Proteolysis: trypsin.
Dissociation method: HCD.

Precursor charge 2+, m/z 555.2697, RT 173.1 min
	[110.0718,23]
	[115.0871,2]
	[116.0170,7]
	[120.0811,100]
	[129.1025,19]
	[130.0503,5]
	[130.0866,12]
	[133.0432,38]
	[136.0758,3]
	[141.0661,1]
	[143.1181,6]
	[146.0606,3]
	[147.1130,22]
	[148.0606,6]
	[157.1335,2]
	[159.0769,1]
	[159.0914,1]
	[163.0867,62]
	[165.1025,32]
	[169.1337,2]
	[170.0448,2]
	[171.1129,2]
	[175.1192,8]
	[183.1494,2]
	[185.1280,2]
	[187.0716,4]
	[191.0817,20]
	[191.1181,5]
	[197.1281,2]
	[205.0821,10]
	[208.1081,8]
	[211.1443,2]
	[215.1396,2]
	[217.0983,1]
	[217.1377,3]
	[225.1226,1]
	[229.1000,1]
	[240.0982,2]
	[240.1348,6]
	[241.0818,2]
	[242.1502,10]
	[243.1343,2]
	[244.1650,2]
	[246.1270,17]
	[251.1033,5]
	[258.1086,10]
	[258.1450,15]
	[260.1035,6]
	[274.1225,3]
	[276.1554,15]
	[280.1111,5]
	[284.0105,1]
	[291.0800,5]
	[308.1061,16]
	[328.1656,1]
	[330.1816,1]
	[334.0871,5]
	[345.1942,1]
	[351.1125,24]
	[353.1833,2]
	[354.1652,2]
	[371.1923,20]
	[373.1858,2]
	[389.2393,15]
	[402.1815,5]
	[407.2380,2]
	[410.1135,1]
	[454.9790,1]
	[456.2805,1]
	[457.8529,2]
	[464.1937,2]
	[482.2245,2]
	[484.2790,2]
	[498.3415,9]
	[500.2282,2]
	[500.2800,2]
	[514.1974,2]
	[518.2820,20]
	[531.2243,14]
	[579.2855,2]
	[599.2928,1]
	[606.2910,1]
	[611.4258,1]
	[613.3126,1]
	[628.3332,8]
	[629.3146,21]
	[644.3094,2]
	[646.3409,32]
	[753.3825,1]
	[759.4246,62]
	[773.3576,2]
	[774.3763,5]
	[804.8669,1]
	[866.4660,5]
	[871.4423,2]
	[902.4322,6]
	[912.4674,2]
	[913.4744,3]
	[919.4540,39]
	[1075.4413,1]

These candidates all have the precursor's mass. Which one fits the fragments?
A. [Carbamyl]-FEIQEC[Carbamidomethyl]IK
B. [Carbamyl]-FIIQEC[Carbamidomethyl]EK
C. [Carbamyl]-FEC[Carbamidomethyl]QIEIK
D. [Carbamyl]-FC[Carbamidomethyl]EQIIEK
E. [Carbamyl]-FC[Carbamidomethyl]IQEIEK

E, [Carbamyl]-FC[Carbamidomethyl]IQEIEK. Count the b and y ions that match: 3 for A, 4 for B, 4 for C, 7 for D and 10 for E.

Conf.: firm
Explained peaks: y(1)+ (147.1130); y(2)+ (276.1554); y(3)+ (389.2393); y(4)+ (518.2820); y(5)+ (646.3409); y(6)+ (759.4246); y(7)+ (919.4540); b(1)+ (191.0817); b(2)+ (351.1125); b(3)+ (464.1937); y(1)-H2O+ (129.1025); y(1)-NH3+ (130.0866); y(2)-H2O+ (258.1450); y(5)-H2O+ (628.3332); y(5)-NH3+ (629.3146); y(7)-NH3+ (902.4322); a(1)+ (163.0867); int(EI-CO) (215.1396); int(EI-H2O) (225.1226); int(QE-H2O) (240.0982); int(IQ) (242.1502); int(EI) (243.1343); int(C[Carbamidomethyl]I-CO) (246.1270); int(QE) (258.1086); int(C[Carbamidomethyl]I) (274.1225); int(IQE-H2O) (353.1833); int(IQE) (371.1923); int(C[Carbamidomethyl]IQ) (402.1815); int(IQEI) (484.2790); int(C[Carbamidomethyl]IQE) (531.2243); imm(F) (120.0811); imm(C(cam)) (133.0432)